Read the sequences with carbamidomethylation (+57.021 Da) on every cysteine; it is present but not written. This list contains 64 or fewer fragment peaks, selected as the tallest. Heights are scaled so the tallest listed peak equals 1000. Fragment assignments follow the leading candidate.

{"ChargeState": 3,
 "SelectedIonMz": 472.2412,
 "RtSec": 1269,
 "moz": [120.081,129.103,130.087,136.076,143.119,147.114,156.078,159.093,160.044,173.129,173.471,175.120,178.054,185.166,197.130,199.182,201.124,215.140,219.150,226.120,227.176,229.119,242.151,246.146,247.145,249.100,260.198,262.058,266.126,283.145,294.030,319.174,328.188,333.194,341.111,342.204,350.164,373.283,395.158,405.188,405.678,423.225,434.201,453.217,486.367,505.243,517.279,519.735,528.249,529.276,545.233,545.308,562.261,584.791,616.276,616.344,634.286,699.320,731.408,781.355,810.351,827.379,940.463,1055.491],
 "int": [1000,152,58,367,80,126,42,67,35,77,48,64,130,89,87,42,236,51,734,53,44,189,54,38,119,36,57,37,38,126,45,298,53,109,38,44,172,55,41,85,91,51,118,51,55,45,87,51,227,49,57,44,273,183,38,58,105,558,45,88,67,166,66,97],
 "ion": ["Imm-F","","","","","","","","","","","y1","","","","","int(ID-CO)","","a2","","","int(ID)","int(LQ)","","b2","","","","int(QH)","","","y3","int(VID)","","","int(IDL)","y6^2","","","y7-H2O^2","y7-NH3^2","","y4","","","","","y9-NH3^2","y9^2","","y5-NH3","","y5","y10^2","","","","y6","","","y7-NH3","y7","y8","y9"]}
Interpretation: FVIDLQHQDGSR
Probability: 0.99
Modified residues: none | Precursor mass error: +1.2 ppm | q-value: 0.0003 | Protein match: S-layer protein (KsCSTR_09970, A0A6G7GLF5) | Protein's organism: Kuenenia stuttgartiensis | Cleavage: one end was not made by the enzyme

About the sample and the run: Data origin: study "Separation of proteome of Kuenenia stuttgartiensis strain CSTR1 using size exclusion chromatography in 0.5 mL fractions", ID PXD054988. The analysed material came from Candidatus Kuenenia stuttgartensis. Experimental condition: run type: fraction series; strain: CSTR1; material: cell extract; extract: size exclusion fraction F17 (0.5 mL); fraction: F17. Digestion: trypsin. Fragmentation by HCD; spectra measured on Orbitrap Fusion.